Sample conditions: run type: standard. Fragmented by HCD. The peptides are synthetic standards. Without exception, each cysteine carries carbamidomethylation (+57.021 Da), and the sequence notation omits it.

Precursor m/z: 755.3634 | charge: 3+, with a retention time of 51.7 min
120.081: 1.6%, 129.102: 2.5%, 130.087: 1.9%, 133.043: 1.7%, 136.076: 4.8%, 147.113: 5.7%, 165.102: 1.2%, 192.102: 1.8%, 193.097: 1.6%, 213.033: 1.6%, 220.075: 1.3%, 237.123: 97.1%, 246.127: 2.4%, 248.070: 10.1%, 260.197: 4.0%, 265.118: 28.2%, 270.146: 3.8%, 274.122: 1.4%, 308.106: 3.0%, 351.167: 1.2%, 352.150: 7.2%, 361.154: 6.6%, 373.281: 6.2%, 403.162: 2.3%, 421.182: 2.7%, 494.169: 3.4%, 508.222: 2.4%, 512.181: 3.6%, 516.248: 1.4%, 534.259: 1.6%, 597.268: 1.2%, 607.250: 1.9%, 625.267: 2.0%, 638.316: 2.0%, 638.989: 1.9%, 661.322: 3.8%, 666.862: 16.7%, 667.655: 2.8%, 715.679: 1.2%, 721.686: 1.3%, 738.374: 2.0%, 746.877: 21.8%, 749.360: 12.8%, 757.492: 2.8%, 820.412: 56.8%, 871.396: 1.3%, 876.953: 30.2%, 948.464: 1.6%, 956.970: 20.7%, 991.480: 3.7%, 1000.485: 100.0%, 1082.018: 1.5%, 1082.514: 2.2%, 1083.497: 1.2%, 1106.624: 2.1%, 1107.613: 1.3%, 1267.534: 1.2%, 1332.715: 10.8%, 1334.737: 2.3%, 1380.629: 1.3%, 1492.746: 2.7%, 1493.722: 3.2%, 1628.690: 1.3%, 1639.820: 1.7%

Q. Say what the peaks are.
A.
- 120.081: immonium F
- 129.102: y1-18
- 130.087: y1-17
- 133.043: immonium C(cam)
- 136.076: immonium Y
- 147.113: y1
- 220.075: int. SC-28
- 237.123: a2
- 246.127: int. CI-28
- 248.070: int. SC
- 260.197: y2
- 265.118: b2
- 274.122: int. CI
- 308.106: int. FC
- 352.150: b3
- 361.154: int. SCI
- 373.281: y3
- 494.169: b4-18
- 508.222: int. SCIF
- 512.181: b4
- 597.268: a5
- 607.250: b5-18
- 625.267: b5
- 638.316: y15^3+
- 666.862: y11^2+
- 746.877: y12^2+
- 749.360: parent-18^3+
- 757.492: y6
- 820.412: y13^2+
- 876.953: y14^2+
- 948.464: y15-17^2+
- 956.970: y15^2+
- 991.480: y16-18^2+
- 1000.485: y16^2+
- 1082.018: y17^2+
- 1082.514: y17^2+ iso1
- 1106.624: y9
- 1332.715: y11
- 1492.746: y12
- 1639.820: y13

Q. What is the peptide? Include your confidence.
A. TYSCIFCPESFDRLDLLK (almost certain)